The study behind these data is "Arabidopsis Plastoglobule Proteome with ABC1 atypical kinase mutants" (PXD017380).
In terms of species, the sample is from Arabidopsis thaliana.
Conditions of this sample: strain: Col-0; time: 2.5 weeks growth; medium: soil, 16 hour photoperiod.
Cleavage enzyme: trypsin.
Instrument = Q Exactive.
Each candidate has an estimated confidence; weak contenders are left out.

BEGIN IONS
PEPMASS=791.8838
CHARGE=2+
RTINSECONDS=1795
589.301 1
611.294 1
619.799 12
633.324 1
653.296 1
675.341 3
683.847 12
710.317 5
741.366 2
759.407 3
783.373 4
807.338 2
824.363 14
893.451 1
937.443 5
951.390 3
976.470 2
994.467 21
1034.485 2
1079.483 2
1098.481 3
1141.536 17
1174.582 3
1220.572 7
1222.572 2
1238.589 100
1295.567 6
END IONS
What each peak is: 589.30 = b5, 619.80 = y11^2, 653.30 = y5, 683.85 = y12^2, 710.32 = y6, 741.37 = y13^2, 759.41 = b7, 783.37 = prec-NH3^2, 807.34 = y7-NH3, 824.36 = y7, 937.44 = y8, 994.47 = y9, 1141.54 = y10, 1220.57 = y11-H2O, 1238.59 = y11, 1295.57 = b12
Assignment: TDKPFGINGSM[Dioxidation]DLR (highly likely)
PTMs: dioxidation on M11 | Chemical formula: C66H107N19O24S | Calculated monoisotopic mass: 1581.7457 Da | Precursor error: +4.6 ppm | Matched intensity: 90% | Cleavages seen: 10 of 13 | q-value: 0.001